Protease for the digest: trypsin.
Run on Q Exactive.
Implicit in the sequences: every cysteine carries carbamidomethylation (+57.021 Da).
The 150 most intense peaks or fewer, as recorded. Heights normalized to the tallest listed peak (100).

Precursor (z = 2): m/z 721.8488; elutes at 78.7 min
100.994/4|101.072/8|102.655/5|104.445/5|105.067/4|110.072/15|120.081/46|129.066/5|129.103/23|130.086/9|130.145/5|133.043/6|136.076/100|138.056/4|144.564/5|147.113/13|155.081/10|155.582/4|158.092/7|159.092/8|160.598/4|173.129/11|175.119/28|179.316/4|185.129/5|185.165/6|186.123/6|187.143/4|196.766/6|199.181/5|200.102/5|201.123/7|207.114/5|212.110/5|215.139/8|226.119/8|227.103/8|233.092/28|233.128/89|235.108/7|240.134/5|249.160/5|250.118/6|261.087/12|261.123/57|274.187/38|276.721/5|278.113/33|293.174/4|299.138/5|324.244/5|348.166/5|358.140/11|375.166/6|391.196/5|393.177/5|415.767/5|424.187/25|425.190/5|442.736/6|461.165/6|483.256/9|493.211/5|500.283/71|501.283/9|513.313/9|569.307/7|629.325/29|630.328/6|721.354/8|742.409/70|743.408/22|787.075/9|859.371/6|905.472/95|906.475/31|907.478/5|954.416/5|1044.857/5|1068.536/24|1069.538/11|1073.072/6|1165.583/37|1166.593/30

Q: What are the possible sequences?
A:
#1 YNPYYLEPEVR, very strong

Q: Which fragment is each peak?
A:
mz,ion
136.08,Imm-Y
158.09,y1-NH3
175.12,y1
227.10,EP internal
233.13,PY-CO internal
250.12,a2
261.09,b2-NH3
261.12,PY internal
274.19,y2
278.11,b2
358.14,b3-NH3
375.17,b3
424.19,PYY internal
425.19,PYY internal isotope
483.26,y4-NH3
500.28,y4
501.28,y4 isotope
629.33,y5
630.33,y5 isotope
742.41,y6
743.41,y6 isotope
905.47,y7
906.48,y7 isotope
907.48,y7 2nd isotope
1068.54,y8
1069.54,y8 isotope
1165.58,y9
1166.59,y9 isotope

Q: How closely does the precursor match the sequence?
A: The deviation from the calculated m/z of 721.8512 is -3.3 ppm.